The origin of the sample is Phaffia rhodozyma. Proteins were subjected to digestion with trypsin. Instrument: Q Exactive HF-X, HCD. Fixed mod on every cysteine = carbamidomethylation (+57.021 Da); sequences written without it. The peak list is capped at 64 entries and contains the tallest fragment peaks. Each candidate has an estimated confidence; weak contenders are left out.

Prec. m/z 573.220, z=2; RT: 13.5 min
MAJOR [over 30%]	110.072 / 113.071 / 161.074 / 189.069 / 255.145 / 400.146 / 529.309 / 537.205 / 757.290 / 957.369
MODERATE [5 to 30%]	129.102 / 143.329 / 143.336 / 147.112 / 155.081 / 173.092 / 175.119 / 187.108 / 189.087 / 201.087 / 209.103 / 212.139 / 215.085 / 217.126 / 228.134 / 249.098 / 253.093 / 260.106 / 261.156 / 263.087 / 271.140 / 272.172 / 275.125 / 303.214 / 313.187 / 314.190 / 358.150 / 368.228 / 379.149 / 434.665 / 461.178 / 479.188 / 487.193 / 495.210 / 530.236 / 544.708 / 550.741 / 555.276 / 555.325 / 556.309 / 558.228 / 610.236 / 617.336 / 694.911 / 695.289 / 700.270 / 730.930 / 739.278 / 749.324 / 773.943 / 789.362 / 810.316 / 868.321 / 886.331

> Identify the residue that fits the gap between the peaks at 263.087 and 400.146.
Observed 137.059, residue mass 137.059, matched to histidine (H).

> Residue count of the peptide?
Residue count: 10.

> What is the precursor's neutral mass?
Evaluating 2 × (m/z − 1.00728) gives 1144.425 Da.

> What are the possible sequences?
GMAEGYHHDE
Probability: 99%

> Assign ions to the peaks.
- Imm-H, 110.07
- a2, 161.07
- internal AE-CO, 173.09
- b2, 189.07
- internal AE, 201.09
- internal HD, 253.09
- b3, 260.11
- y2, 263.09
- internal HH, 275.13
- internal GYH, 358.15
- y6²⁺, 379.15
- y3, 400.15
- y7-H2O²⁺, 434.67
- y8²⁺, 479.19
- internal EGYH, 487.19
- internal GYHH, 495.21
- y4, 537.21
- y9²⁺, 544.71
- y5, 700.27
- y6-H2O, 739.28
- y6, 757.29
- y7-H2O, 868.32
- y7, 886.33
- y8, 957.37

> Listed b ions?
b2 and b3.

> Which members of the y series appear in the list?
y2, y3, y4, y5, y6, y7, y8 and y9.

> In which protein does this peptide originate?
ATP-dependent 6-phosphofructokinase (A0A0F7SET5), residues 856 to 865.

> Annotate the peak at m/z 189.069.
It is b2 at m/z 189.069: the first 2 residues (GM), charge 1+.